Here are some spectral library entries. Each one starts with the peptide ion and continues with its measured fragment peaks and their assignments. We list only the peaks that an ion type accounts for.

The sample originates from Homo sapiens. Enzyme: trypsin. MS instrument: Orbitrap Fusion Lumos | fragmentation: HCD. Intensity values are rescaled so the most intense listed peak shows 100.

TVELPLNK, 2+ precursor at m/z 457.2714
mass=129.102;height=24 y1-H2O | mass=130.086;height=11 y1-NH3 |
mass=147.113;height=27 y1 | mass=173.129;height=100 a2 |
mass=183.150;height=9 internal LP-CO | mass=201.124;height=21 b2 |
mass=211.144;height=9 internal LP | mass=228.135;height=8 internal LN |
mass=244.130;height=6 y2-NH3 | mass=261.156;height=26 y2 |
mass=325.188;height=13 internal PLN | mass=454.267;height=6 y4-NH3 |
mass=471.293;height=46 y4 | mass=584.377;height=7 y5 |
mass=713.418;height=8 y6
Conf.: near certain

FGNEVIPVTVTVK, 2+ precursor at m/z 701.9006
mass=147.112;height=8 y1 | mass=172.071;height=7 internal GN |
mass=197.128;height=6 internal PV | mass=205.097;height=12 b2 |
mass=216.097;height=5 internal NE-CO | mass=226.082;height=5 internal NE-H2O |
mass=244.092;height=19 internal NE | mass=280.165;height=11 internal PVT-H2O |
mass=298.176;height=14 internal PVT | mass=301.114;height=14 internal GNE |
mass=319.140;height=22 b3 | mass=343.161;height=14 internal NEV |
mass=347.229;height=17 y3 | mass=397.244;height=9 internal PVTV |
mass=400.182;height=7 internal GNEV | mass=420.188;height=7 a4 |
mass=431.157;height=6 b4-NH3 | mass=446.298;height=8 y4 |
mass=448.183;height=18 b4 | mass=498.292;height=12 internal PVTVT |
mass=519.256;height=7 a5 | mass=530.225;height=8 b5-NH3 |
mass=547.254;height=9 b5 | mass=547.346;height=15 y5 |
mass=597.361;height=6 internal PVTVTV | mass=743.466;height=100 y7 |
mass=856.550;height=45 y8 | mass=955.618;height=19 y9 |
mass=1084.660;height=6 y10
Conf.: near certain